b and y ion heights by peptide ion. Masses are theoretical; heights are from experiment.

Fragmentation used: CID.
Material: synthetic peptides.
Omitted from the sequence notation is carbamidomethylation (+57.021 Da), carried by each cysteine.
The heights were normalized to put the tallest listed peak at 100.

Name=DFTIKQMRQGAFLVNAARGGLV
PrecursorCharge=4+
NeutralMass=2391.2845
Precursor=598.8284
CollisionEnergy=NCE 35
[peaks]
[759.76,100] y21³⁺
[768.90,55] b13²⁺
[818.44,33] b14²⁺
[572.35,20] y6
[757.43,19] y8
[721.38,18] b20³⁺
[607.65,16] b16³⁺
[712.36,14] b12²⁺
[545.96,13] b14³⁺
[683.37,13] b18³⁺
[875.46,13] b15²⁺
[379.22,12] y8²⁺
[643.39,8] y7
[583.98,7] b15³⁺
[501.31,5] y5
[428.75,3] y9²⁺
[1081.57,3] b20²⁺
[574.80,3] b9²⁺
[702.37,2] b19³⁺
[710.74,2] y20³⁺
[345.21,1] y4
[322.20,1] y7²⁺
[426.22,1] b11³⁺
[553.98,1] y16³⁺
[475.24,1] b12³⁺
[558.83,1] y11²⁺
[638.83,1] b11²⁺
[231.17,1] y2
[510.30,1] y15³⁺
[477.23,1] b4
[485.30,1] y10²⁺
[856.50,1] y9
[677.05,1] y19³⁺
[286.68,1] y6²⁺
[910.98,1] b16²⁺
[830.46,1] y16²⁺
[733.39,1] b6
[639.36,1] y18³⁺
[263.10,1] b2
[894.49,1] y17²⁺
[605.33,1] b5
[686.89,1] y14²⁺
[383.53,1] b9³⁺
[367.20,1] b6²⁺
[364.15,1] b3
[864.43,1] b7
[402.54,1] b10³⁺
[969.58,1] y10
[1024.55,1] b18²⁺
[603.31,1] b10²⁺
[946.50,1] b17²⁺
[1065.60,1] y20²⁺
[251.16,1] y5²⁺
[288.19,1] y3
[303.17,1] b5²⁺
[1020.53,1] b8
[1148.59,1] b9
[1187.69,1] y12
END

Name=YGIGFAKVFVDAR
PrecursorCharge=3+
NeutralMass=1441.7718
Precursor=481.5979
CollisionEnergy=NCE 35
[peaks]
[555.31,100] y10²⁺
[611.85,65] y11²⁺
[246.16,46] y2
[640.36,30] y12²⁺
[599.32,29] b11²⁺
[221.09,23] b2
[460.25,23] y4
[453.26,21] y8²⁺
[526.80,21] y9²⁺
[607.32,20] y5
[334.18,16] b3
[361.18,15] y3
[737.40,9] b7
[304.16,9] y5²⁺
[418.74,8] b8²⁺
[836.47,8] b8
[538.27,6] b5
[609.30,6] b6
[391.20,6] b4
[353.70,6] y6²⁺
[417.75,5] y7²⁺
[706.39,5] y6
[492.27,3] b9²⁺
[541.81,3] b10²⁺
[983.53,3] b9
[369.20,3] b7²⁺
[175.12,2] y1
[230.63,2] y4²⁺
[834.48,1] y7
[1109.61,1] y10
END

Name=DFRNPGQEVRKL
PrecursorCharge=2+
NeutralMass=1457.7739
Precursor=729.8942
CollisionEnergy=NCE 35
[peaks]
[672.38,100] y11²⁺
[664.35,31] b11²⁺
[515.37,13] y4
[944.42,9] b8
[926.54,9] y8
[600.30,6] b10²⁺
[1040.58,5] y9
[829.49,4] y7
[533.25,4] b4
[415.25,2] y7²⁺
[419.20,2] b3
[644.41,2] y5
[1043.49,2] b9
[630.30,1] b5
[815.38,1] b7
[416.30,1] y3
[463.77,1] y8²⁺
[260.20,1] y2
[687.32,1] b6
[520.80,1] y9²⁺
[472.71,1] b8²⁺
[772.47,1] y6
[263.10,1] b2
[1199.59,1] b10
[522.25,1] b9²⁺
[344.16,1] b6²⁺
[1327.69,1] b11
END

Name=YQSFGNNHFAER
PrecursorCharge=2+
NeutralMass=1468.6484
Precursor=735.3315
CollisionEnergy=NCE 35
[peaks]
[589.77,100] y10²⁺
[1178.53,78] y10
[944.43,54] y8
[1091.50,31] y9
[522.27,30] y4
[659.33,27] y5
[292.13,24] b2
[375.20,22] y3
[773.37,16] y6
[887.41,15] y7
[948.40,14] b8
[1095.46,13] b9
[546.25,12] y9²⁺
[1295.54,11] b11
[379.16,8] b3
[472.72,7] y8²⁺
[1166.50,6] b10
[304.16,6] y2
[653.80,5] y11²⁺
[697.29,3] b6
[526.23,2] b4
[811.34,2] b7
[444.21,2] y7²⁺
[583.25,1] b5
[548.24,1] b9²⁺
[648.28,1] b11²⁺
[387.19,1] y6²⁺
[1306.59,1] y11
END

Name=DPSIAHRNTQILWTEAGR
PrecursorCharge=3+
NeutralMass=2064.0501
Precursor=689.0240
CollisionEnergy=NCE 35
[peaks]
[826.93,100] y14²⁺
[719.35,96] y6
[673.86,91] b12²⁺
[617.32,72] b11²⁺
[644.84,54] y11²⁺
[560.78,49] b10²⁺
[533.27,42] y5
[832.43,39] y7
[791.42,34] y13²⁺
[766.90,29] b13²⁺
[926.99,24] y16²⁺
[945.52,24] y8
[945.98,24] b17²⁺
[587.81,20] y10²⁺
[881.95,14] b15²⁺
[883.48,14] y15²⁺
[484.24,14] b5
[303.18,12] y3
[722.89,12] y12²⁺
[621.30,12] b6
[777.40,10] b7
[432.22,10] y4
[300.12,8] b3
[917.47,8] b16²⁺
[817.43,8] b14²⁺
[1073.57,7] y9
[389.20,5] b7²⁺
[413.20,5] b4
[446.23,5] b8²⁺
[360.18,4] y6²⁺
[473.26,4] y8²⁺
[537.29,4] y9²⁺
[1174.62,3] y10
[416.72,3] y7²⁺
[992.49,3] b9
[975.52,2] y17²⁺
[213.09,2] b2
[311.15,2] b6²⁺
[1233.63,2] b11
[1120.55,2] b10
[891.44,1] b8
[267.14,1] y5²⁺
[1288.66,1] y11
[1346.72,1] b12
[232.14,1] y2
END

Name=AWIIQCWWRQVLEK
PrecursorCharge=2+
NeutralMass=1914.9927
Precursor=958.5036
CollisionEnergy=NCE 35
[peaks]
[714.85,100] b10²⁺
[1527.77,93] b11
[772.38,86] b6
[772.47,86] y6
[773.40,80] y11²⁺
[1640.85,73] b12
[1304.66,65] y9
[1144.54,60] b8
[1144.63,60] y8
[764.39,58] b11²⁺
[1300.64,58] b9
[389.24,45] y3
[829.95,41] y12²⁺
[371.21,40] b3
[1432.72,40] y10
[1428.70,29] b10
[716.86,28] y10²⁺
[650.82,26] b9²⁺
[1769.89,25] b13
[1545.80,23] y11
[484.29,18] b4
[922.99,18] y13²⁺
[885.45,17] b13²⁺
[616.37,13] y5
[488.31,13] y4
[612.35,12] b5
[652.83,10] y9²⁺
[276.16,6] y2
[1658.88,3] y12
END

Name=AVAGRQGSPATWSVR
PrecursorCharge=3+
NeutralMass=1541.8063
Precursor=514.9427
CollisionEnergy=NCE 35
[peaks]
[686.86,100] y13²⁺
[408.72,32] y7²⁺
[727.38,16] b8
[364.20,12] b8²⁺
[651.34,9] y12²⁺
[816.44,9] y7
[452.24,9] y8²⁺
[448.24,9] b10²⁺
[547.30,7] y4
[648.35,7] y5
[498.76,6] b11²⁺
[171.11,6] b2
[361.22,4] y3
[324.68,3] y5²⁺
[719.38,3] y6
[583.33,3] b6
[412.72,3] b9²⁺
[591.80,2] b12²⁺
[635.32,2] b13²⁺
[274.15,2] y4²⁺
[274.19,2] y2
[242.15,2] b3
[895.47,1] b10
[640.35,1] b7
[455.27,1] b5
[622.83,1] y11²⁺
[736.39,1] y14²⁺
[684.85,1] b14²⁺
[320.68,1] b7²⁺
[480.75,1] y9²⁺
[175.12,1] y1
[544.78,1] y10²⁺
[996.52,1] b11
[903.47,1] y8
[292.17,1] b6²⁺
[299.17,1] b4
[960.49,1] y9
[360.20,1] y6²⁺
[228.14,1] b5²⁺
[824.44,1] b9
[181.11,1] y3²⁺
[1182.60,1] b12
END